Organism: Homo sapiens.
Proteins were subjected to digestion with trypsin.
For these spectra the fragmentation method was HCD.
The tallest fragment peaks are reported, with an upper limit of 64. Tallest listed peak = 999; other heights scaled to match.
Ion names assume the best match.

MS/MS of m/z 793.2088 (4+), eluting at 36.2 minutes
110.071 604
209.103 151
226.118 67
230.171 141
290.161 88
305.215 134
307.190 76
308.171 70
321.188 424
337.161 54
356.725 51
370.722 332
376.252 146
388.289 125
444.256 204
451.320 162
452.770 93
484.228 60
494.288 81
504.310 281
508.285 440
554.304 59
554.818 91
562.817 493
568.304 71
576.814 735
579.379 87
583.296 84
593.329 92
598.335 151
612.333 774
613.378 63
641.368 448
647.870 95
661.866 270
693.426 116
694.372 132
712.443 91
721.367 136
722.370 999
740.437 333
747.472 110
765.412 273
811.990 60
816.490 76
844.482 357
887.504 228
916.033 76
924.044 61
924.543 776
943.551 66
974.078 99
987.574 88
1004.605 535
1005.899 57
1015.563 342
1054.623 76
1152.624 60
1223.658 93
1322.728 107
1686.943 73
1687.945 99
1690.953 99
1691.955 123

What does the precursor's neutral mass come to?
Take the m/z, subtract 1.00728, multiply what remains by 4, and you get 3168.806 Da.

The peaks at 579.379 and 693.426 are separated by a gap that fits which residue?
Observed difference: 114.047. Matching residue: asparagine (N). Residue mass: 114.043.

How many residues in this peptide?
Its length is 20 residues.

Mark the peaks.
y1 (451.32) | y2 (579.38) | y3 (693.43) | y6 (1004.61) | y8^2 (747.47) | y9^2 (811.99) | y11^2 (924.54) | y12^2 (974.08) | b1 (376.25) | b2 (504.31) | b3 (641.37) | b3^2 (321.19) | b4 (740.44) | b4^2 (370.72) | b5 (887.50) | b5^2 (444.26) | b6 (1015.56) | b6^2 (508.29) | b7 (1152.62) | b7^2 (576.81) | b8 (1223.66) | b8^2 (612.33) | b9 (1322.73) | b9^2 (661.87) | y6-NH3 (987.57) | y6-NH3^2 (494.29) | y11-NH3^2 (916.03) | b7-NH3^2 (568.30) | b11-H2O^2 (765.41) | a3 (613.38) | a4 (712.44) | int. HA (209.10) | int. PQ (226.12) | int. HAV (308.17) | int. QHA (337.16) | int. FQHA (484.23) | int. PQEGK(tmtpro) (844.48) | imm H (110.07) | cleaved tag (305.22)

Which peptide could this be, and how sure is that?
(tmtpro)-AQHVFQHAVPQEGK(tmtpro)PITNQK(tmtpro)
Chance of being right: 99%

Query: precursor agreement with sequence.
Against the calculated m/z of 793.2067, the error is +2.6 ppm.